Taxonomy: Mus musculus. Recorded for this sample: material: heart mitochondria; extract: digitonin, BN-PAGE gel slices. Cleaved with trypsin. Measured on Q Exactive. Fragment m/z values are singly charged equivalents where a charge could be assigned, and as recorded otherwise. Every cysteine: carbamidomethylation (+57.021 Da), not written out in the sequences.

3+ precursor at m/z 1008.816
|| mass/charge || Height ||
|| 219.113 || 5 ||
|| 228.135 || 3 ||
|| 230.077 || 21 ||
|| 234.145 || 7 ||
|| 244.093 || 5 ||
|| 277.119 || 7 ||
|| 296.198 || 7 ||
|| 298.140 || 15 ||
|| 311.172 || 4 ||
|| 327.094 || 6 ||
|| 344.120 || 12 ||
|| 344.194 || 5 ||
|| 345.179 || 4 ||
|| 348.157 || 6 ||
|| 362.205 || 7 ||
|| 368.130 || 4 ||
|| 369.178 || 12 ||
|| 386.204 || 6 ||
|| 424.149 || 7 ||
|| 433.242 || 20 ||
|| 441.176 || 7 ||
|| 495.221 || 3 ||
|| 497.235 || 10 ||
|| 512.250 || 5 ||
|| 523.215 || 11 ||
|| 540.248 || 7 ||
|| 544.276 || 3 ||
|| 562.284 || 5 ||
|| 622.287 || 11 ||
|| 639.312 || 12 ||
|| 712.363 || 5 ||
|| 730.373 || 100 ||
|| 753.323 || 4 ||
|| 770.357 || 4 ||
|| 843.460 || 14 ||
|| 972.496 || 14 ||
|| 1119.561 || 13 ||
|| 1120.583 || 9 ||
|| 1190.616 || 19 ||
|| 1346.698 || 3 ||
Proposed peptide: DNNPVVMLENELM[Oxidation]YGVAFELPAEAQSK
Chance of being right: 0.98
Runners-up: none
Molecular formula: C132H206N32O45S2; Backbone bonds with an ion: 16 of 26; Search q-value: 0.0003; From protein: Pyruvate dehydrogenase E1 component subunit beta, mitochondrial (Pdhb, Q9D051); Position in protein: 193-219; Neutral mass: 3023.426 Da
Fragment annotation: 730.373 y7, 230.077 b2, 433.242 y4, 1190.616 y11, 298.140 int. PAE, 843.460 y8, 972.496 y9, 1119.561 y10, 369.178 int. PAEA, 344.120 b3, 639.312 b6, 622.287 b6-17, 523.215 b5-17, 497.235 int. PAEAQ, 277.119 int. FE, 424.149 b4-17, 441.176 b4, 296.198 int. PVV, 234.145 y2, 540.248 b5, 362.205 y3, 327.094 b3-17, 348.157 int. AFE, 344.194 y3-18, 219.113 int. AF, 562.284 y5, 712.363 y7-18, 244.093 int. EN, 512.250 a5, 753.323 b7-17, 770.357 b7, 345.179 y3-17, 311.172 int. NPV, 368.130 int. M[Oxidation]YG, 1346.698 y13, 228.135 int. GVA, 544.276 y5-18